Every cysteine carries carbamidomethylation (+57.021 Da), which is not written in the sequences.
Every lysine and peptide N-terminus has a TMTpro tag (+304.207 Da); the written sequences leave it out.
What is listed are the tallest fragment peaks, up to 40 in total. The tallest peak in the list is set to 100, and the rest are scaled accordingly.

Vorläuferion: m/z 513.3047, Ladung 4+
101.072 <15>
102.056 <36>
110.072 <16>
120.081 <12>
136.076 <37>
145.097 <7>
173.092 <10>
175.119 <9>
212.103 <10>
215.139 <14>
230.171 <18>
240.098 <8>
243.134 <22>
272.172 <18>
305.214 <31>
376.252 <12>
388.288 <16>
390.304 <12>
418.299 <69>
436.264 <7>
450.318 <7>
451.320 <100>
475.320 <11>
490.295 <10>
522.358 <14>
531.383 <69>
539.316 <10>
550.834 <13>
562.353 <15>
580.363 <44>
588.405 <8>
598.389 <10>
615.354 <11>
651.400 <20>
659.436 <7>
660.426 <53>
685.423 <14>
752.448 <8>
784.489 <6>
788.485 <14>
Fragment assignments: [(451.32, "y_1 +K"), (522.36, "y_2 +A"), (376.25, "b_1 +A"), (539.32, "b_2 +Y"), (550.83, "b_4++ +EK"), (615.35, "b_5++ +E"), (102.06, "Imm-E"), (136.08, "Imm-Y"), (305.21, "intact tag")]
Proposed peptide: AYEKELDAAK
ID confidence: 0.95
Bond coverage: 6 of 9
Neutral mass: 2049.190 Da
Order not fixed by the main ion series: E3-K4, L6-A8

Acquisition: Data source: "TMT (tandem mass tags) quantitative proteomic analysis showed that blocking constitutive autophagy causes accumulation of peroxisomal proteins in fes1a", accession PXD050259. The sample under study is from Arabidopsis thaliana. The enzyme used for digestion was trypsin. Mass spectrometer: Q Exactive HF. Fragmentation method: HCD.